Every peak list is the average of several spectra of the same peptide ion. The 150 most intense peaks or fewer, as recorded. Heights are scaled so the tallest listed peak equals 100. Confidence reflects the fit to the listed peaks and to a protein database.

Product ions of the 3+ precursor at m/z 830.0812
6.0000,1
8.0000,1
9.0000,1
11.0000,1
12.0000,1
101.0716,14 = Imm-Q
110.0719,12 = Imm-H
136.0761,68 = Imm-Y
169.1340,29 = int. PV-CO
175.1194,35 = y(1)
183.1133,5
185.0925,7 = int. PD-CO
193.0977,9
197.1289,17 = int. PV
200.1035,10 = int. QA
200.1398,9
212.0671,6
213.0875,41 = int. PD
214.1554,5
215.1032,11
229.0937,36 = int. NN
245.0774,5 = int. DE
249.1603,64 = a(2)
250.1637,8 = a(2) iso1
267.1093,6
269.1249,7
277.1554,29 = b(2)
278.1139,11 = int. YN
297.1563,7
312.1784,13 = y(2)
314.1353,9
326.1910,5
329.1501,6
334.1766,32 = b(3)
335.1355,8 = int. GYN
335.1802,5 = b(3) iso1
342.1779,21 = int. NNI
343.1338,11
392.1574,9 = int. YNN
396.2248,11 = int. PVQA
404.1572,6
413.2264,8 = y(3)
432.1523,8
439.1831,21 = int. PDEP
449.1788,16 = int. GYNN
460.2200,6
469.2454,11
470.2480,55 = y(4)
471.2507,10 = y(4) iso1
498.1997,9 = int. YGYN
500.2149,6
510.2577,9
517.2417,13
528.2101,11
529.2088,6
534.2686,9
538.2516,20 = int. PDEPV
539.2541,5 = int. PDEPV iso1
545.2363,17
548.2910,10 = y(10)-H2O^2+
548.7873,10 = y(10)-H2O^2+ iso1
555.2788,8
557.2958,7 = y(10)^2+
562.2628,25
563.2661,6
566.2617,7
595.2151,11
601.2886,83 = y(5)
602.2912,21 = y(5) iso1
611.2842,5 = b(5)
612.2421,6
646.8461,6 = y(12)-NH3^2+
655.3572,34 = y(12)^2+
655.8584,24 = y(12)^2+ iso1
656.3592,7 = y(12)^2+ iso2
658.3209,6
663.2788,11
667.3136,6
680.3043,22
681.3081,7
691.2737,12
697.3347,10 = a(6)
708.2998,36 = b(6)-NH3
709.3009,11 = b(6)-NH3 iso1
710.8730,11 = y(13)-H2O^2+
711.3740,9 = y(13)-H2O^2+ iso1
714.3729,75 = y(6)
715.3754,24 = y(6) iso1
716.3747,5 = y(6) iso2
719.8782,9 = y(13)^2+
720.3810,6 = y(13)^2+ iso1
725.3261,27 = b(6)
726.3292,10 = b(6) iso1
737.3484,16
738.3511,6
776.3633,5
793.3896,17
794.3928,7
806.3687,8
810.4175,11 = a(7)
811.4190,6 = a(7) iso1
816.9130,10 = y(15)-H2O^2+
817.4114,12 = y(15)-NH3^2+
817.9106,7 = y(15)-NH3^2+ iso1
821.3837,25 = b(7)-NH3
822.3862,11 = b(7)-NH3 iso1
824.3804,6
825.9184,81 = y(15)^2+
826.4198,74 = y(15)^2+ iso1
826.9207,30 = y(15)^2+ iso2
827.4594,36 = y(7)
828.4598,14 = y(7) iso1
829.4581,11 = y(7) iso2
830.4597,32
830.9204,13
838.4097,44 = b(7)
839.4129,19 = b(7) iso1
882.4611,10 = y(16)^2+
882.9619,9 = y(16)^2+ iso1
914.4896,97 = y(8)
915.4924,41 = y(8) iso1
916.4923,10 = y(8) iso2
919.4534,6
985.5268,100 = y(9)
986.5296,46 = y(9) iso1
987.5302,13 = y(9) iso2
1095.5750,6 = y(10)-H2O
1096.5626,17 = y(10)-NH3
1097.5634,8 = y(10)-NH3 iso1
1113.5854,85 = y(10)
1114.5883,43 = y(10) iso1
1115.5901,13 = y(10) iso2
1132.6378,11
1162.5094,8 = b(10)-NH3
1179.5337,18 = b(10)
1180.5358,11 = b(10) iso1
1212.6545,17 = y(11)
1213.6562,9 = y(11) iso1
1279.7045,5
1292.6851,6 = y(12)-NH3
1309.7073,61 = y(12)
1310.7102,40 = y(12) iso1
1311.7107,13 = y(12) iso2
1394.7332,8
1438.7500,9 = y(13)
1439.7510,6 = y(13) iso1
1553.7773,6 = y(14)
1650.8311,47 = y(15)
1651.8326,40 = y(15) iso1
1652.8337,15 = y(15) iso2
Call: IYGYNNIPDEPVQASLIMGTHR, 0.99
Formula: C110H170N30O34S | Cleavages seen: 19 of 21 | Order not shown by the fragments: I1-Y2, Y4-N5

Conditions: Sample source (organism): Escherichia coli. Acquired with HCD fragmentation.